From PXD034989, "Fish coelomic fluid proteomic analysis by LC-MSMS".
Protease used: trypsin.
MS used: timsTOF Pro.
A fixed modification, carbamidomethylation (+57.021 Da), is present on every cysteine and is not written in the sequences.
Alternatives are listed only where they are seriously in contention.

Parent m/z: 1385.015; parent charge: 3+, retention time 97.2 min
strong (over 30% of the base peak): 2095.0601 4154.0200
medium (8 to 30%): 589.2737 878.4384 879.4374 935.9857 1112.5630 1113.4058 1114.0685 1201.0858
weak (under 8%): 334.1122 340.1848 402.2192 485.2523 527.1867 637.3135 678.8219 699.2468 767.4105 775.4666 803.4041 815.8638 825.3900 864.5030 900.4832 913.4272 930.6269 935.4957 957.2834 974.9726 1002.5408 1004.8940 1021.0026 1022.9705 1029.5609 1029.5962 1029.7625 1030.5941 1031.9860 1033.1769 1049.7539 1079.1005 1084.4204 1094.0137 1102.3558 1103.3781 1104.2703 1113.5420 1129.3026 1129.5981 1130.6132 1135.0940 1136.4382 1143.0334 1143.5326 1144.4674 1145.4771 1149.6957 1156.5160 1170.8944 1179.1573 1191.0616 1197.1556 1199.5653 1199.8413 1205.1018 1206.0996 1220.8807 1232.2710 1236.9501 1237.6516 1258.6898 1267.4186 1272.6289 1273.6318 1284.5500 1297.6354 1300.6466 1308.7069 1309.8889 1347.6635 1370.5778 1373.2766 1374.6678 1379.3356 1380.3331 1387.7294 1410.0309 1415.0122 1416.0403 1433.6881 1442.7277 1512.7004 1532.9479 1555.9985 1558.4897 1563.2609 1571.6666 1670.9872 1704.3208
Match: GFLLTGAQQLTCGPDGQWQPELPLCLPSVGEITCNAPK
Estimated confidence: very likely, 90%
Could also be: none found
Formula: C182H286N48O57S3; Calculated mass: 4152.0119 Da; Intensity explained: 20%; Bonds covered: 10 of 37; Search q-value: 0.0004; Source protein: Complement receptor type 2 isoform X1 (si:ch73-217n20.1, A0A1S3LKC3); Protein positions: 193-230; Residues whose order the peaks leave open: G1-L10, C12-G13, P14-D15, G16-Q17, W18-Q19, P20-L22, P23-L26, P27-E31, I32-T33, C34-K38
Assigned peaks: 2095.0601: y19 | 878.4384: y16^2 | 589.2737: y5 | 803.4041: y7 | 1029.5609: b10 | 1297.6354: y23^2 | 1379.3356: precursor-NH3^3 | 1273.6318: b12-NH3 | 1205.1018: y21^2 | 1347.6635: b13 | 1130.6132: b11 | 1272.6289: y12